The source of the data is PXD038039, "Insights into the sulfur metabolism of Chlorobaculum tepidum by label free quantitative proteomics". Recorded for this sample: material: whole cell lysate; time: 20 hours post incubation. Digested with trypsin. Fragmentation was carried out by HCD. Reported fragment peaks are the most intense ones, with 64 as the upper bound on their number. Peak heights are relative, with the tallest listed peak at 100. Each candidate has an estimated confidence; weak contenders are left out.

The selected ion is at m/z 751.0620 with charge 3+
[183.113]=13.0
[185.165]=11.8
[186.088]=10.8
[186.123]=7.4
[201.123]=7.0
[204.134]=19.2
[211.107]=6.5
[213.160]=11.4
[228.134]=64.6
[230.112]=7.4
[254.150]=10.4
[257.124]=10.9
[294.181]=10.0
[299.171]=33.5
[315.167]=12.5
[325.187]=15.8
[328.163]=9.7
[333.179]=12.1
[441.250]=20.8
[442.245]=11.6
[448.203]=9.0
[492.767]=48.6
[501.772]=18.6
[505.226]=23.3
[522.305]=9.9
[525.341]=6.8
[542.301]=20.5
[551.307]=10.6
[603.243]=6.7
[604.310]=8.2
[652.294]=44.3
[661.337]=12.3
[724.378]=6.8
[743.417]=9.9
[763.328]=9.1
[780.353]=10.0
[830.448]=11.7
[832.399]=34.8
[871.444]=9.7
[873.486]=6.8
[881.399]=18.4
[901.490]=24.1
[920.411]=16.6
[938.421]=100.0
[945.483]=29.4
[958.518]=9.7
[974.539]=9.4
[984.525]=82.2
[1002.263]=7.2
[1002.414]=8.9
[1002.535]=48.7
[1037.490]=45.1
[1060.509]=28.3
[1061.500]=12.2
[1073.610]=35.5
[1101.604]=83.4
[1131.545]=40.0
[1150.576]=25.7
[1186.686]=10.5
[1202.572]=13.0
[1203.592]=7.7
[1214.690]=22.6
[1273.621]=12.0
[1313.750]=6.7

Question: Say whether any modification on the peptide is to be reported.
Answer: Modifications to report: none.

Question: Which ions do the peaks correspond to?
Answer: 183.113 internal TV-18, 185.165 internal VL-28, 186.123 y2-18, 201.123 internal TV, 204.134 y2, 213.160 internal VL, 230.112 internal TQ, 315.167 y3-18, 333.179 y3, 442.245 b9-18^2+, 448.203 y4, 492.767 b10-18^2+, 501.772 b10^2+, 505.226 y5, 542.301 b11-18^2+, 551.307 b11^2+, 652.294 y6, 743.417 b7, 763.328 y7-17, 780.353 y7, 830.448 b8, 881.399 y8, 901.490 b9, 920.411 y9-18, 938.421 y9, 974.539 a10, 984.525 b10-18, 1002.535 b10, 1037.490 y10, 1073.610 a11, 1101.604 b11, 1150.576 y11, 1186.686 a12, 1214.690 b12, 1313.750 b13

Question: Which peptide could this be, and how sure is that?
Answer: IFSRPAASATVLVGTQFGDEGK
How sure: 0.99